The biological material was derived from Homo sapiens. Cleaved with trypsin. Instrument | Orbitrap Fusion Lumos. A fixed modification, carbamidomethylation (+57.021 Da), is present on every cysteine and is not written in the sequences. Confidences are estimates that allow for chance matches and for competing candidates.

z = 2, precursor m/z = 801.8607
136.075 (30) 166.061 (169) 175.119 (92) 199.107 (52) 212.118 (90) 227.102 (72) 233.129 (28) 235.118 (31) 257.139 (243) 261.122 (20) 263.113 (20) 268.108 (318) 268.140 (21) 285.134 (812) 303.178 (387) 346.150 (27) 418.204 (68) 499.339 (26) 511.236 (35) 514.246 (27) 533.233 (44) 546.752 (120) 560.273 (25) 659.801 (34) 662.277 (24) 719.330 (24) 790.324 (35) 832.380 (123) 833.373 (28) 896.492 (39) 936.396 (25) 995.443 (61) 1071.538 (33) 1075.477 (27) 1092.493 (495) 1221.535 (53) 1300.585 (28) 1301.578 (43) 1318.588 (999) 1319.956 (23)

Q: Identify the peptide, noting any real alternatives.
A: FHPEPYGLEDDQR
Chance of being right: 0.99
Not ruled out: none found

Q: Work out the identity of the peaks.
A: imm(Y) at 136.075 | y1 at 175.119 | int(PE-CO) at 199.107 | int(PE) at 227.102 | int(PY-CO) at 233.129 | int(HP) at 235.118 | a2 at 257.139 | int(PY) at 261.122 | b2 at 285.134 | y2 at 303.178 | y3 at 418.204 | b4 at 511.236 | y4 at 533.233 | y9++ at 546.752 | int(PYGLE) at 560.273 | y11++ at 659.801 | y5 at 662.277 | y12-H2O++ at 719.330 | y7 at 832.380 | y8 at 995.443 | y9-NH3 at 1075.477 | y9 at 1092.493 | y10 at 1221.535 | y11-H2O at 1300.585 | y11-NH3 at 1301.578 | y11 at 1318.588